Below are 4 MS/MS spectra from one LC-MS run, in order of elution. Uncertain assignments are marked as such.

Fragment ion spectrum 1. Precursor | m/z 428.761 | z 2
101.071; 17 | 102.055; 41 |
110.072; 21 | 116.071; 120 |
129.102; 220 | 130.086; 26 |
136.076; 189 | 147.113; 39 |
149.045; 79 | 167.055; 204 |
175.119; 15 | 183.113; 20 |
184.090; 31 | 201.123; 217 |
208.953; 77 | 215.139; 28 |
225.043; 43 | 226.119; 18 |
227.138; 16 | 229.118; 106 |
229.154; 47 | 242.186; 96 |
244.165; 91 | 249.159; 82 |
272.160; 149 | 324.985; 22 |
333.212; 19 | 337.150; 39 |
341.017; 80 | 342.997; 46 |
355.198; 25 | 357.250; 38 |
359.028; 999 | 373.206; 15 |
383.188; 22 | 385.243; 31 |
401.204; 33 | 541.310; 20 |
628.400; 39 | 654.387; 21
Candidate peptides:
1. VETGIIKP (weak, 50%)
Matched peaks: {"immonium E": 102.055, "y1": 116.071, "a2": 201.123, "y2-NH3": 227.138, "b2": 229.118, "y2": 244.165, "y3": 357.250, "y6": 628.400}

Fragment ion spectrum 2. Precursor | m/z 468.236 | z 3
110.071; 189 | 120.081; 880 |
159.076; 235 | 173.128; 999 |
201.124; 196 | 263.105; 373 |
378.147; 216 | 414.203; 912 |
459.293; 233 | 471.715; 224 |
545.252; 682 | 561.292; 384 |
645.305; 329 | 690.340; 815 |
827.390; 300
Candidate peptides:
1. ISLFDHEEIGSR (very strong, 99%)
Calculated monoisotopic mass: 1401.6888 Da; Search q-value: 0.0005; From protein: aspartyl aminopeptidase (AFUA_3G08290, Q4WX56); Order not fixed by the main ion series: E8-R12
Matched peaks: {"immonium H": 110.071, "immonium F": 120.081, "a2": 173.128, "b2": 201.124, "y7++": 414.203, "y8++": 471.715, "y9++": 545.252, "y5": 561.292, "y11++": 645.305, "y6": 690.340, "y7": 827.390}

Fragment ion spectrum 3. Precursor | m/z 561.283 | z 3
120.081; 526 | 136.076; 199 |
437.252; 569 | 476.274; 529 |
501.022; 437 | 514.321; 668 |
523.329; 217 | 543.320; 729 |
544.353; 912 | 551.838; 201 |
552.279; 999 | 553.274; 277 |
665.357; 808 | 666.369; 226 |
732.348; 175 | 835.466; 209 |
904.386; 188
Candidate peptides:
1. GGGERQFN[+0.9840]GLIDVYR (strong, 90%)
Calculated monoisotopic mass: 1680.8220 Da; From protein: ADP/ATP translocase (AFUA_1G05390, Q4WJN2); Order not fixed by the main ion series: G1-F7, V13-R15
Matched peaks: {"immonium F": 120.081, "immonium Y": 136.076, "y3": 437.252, "y4": 552.279, "y5": 665.357, "b7": 732.348, "y7": 835.466, "b9": 904.386}

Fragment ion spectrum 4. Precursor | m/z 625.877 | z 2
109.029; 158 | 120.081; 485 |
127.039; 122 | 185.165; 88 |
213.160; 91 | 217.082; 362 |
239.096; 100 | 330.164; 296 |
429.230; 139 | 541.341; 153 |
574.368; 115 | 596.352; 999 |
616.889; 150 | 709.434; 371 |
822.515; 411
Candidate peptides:
1. SEIVLIPAGVPR (strong, 90%)
Calculated monoisotopic mass: 1249.7394 Da; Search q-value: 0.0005; From protein: Malate dehydrogenase (AFUA_7G05740, Q4WGP3); Order not fixed by the main ion series: S1-E2, P7-R12
Matched peaks: {"internal IV-CO": 185.165, "internal IV": 213.160, "b2": 217.082, "b3": 330.164, "b4": 429.230, "y6": 596.352, "y7": 709.434, "y8": 822.515}

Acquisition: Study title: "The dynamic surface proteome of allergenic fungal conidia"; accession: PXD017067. Proteins were proteolysed with trypsin. Recorded on Q Exactive.